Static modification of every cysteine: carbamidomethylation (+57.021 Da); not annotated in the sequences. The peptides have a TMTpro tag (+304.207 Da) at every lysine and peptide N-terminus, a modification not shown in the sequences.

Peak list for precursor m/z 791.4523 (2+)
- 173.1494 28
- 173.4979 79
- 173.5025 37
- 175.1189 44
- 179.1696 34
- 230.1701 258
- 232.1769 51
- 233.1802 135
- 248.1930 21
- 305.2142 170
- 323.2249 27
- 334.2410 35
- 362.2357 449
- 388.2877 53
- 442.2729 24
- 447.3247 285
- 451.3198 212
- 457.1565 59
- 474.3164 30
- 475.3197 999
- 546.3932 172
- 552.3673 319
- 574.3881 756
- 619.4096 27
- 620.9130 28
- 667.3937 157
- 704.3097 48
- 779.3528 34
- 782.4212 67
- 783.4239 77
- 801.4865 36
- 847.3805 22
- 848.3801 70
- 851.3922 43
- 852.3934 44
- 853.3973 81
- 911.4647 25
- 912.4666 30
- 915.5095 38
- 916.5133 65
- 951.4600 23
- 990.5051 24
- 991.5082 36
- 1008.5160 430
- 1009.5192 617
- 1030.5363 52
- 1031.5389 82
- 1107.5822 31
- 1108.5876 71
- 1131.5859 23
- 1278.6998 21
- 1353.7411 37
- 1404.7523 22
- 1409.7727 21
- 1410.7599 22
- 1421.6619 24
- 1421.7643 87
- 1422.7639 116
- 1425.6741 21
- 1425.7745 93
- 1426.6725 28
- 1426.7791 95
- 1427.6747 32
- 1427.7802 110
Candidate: GLVPEDDTK
Estimated probability: 99%
Mods: only the fixed ones; Elemental formula: C57[13C]14H118N12[15N]4O23; Explained intensity: 59%; Bonds covered: 8 of 8; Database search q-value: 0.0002; Source protein: Splicing factor 3A subunit 1 (Sf3a1, D3ZQM0); Location: 532-540; Species: Rattus norvegicus; Residues the ladder does not order: none
Matched peaks: whole tag (305.2142), a1 (334.2410), b1 (362.2357), a2 (447.3247), y1 (451.3198), PEDD internal (457.1565), b2 (475.3197), a3 (546.3932), y2 (552.3673), b3 (574.3881), y3 (667.3937), y4 (782.4212), y5 (911.4647), b6 (915.5095), y6-H2O (990.5051), y6 (1008.5160), b7 (1030.5363), y7 (1107.5822), b8 (1131.5859)

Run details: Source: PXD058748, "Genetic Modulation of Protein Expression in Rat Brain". The biological source of the sample is Rattus norvegicus. Experimental condition: material: whole brain. The sample was digested using trypsin. Fragment spectra were generated by HCD and measured on Orbitrap Fusion.